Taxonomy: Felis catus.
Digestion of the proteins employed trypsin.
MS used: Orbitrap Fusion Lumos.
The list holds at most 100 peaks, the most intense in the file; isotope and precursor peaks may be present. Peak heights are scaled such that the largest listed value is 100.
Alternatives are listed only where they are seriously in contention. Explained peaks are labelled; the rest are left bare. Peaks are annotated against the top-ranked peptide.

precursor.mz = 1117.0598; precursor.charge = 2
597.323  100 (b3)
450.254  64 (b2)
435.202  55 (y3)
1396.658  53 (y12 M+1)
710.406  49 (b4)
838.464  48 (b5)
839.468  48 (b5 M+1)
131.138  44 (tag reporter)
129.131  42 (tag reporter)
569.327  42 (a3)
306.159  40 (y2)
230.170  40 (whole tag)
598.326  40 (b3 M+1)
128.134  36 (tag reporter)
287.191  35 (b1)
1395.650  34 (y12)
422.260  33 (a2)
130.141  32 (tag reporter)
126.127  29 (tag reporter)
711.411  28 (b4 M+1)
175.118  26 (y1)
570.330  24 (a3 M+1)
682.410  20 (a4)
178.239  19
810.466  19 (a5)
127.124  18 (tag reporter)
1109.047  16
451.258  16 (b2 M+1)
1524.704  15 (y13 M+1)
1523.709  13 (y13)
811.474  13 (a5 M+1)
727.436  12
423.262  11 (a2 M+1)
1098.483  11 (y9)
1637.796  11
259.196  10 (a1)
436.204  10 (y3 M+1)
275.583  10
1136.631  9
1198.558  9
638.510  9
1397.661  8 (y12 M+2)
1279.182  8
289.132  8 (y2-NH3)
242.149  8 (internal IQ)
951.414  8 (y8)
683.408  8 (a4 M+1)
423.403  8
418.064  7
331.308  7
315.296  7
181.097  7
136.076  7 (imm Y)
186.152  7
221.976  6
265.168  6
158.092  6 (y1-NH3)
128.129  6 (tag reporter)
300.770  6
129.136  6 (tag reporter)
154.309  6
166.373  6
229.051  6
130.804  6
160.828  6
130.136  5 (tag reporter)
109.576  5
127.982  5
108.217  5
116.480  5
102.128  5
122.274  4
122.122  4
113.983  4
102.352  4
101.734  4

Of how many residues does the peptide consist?
The peptide is 17 residues long.

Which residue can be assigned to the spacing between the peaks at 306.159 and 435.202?
The two peaks differ by 129.043; this matches glutamate (E), residue mass 129.043.

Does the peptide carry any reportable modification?
Yes. What should be reported: a TMT 6/10/11-plex tag on the N-terminus.

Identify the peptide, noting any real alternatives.
(+229.16)-GYFIQPTVFSNVTDEMR (0.99)

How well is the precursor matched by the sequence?
Theory gives m/z 1117.0617; the error is then -1.7 ppm.